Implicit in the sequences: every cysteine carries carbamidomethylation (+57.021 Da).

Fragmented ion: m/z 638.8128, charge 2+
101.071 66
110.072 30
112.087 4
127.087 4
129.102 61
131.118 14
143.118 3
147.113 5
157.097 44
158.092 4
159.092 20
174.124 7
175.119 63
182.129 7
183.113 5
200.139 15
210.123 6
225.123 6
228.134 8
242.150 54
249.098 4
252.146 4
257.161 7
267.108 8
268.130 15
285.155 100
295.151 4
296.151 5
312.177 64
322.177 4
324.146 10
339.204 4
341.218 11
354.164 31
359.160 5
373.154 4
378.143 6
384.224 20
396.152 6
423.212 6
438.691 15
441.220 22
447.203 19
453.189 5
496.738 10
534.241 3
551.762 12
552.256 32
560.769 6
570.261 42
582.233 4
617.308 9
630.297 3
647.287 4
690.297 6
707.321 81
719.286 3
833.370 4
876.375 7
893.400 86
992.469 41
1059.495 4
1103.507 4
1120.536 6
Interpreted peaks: 285.155 [b2] | 893.400 [y6] | 707.321 [y5] | 101.071 [immonium Q] | 312.177 [y2] | 175.119 [y1] | 129.102 [a1] | 157.097 [b1] | 570.261 [y4] | 992.469 [y7] | 552.256 [y4-H2O] | 354.164 [y5++] | 110.072 [immonium H] | 441.220 [y3] | 384.224 [b3] | 159.092 [immonium W] | 447.203 [y6++] | 268.130 [b2-NH3] | 200.139 [int(QV-CO)] | 438.691 [y6-NH3++] | 551.762 [b8++] | 496.738 [y7++] | 324.146 [int(WH)] | 228.134 [int(QV)] | 267.108 [int(HE)] | 876.375 [y6-NH3] | 257.161 [a2] | 690.297 [y5-NH3] | 396.152 [int(HEE)] | 560.769 [y8++] | 1120.536 [y8] | 378.143 [int(HEE-H2O)] | 423.212 [y3-H2O] | 296.151 [int(WH-CO)] | 453.189 [int(WHE)] | 112.087 [immonium R-NH3] | 582.233 [int(WHEE)] | 295.151 [y2-NH3] | 1103.507 [y8-NH3] | 249.098 [int(HE-H2O)] | 158.092 [y1-NH3] | 630.297 [prec-NH3++]
What it could be: {"[+43.0058]-IQVWHEEHR": 0.99}
Precursor mass error: +0.1 ppm; Bond coverage: 8 of 8; Order not fixed by the main ion series: none

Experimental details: This one is from Homo sapiens. Recorded for this sample: material: lung tissue; clinical group: adjacent non-tumor lung; method: label-free LC-MS/MS, Q Exactive, basic reversed-phase fractionation; fraction: bRPLC fraction 07. Cleaved with trypsin. Fragmentation = HCD.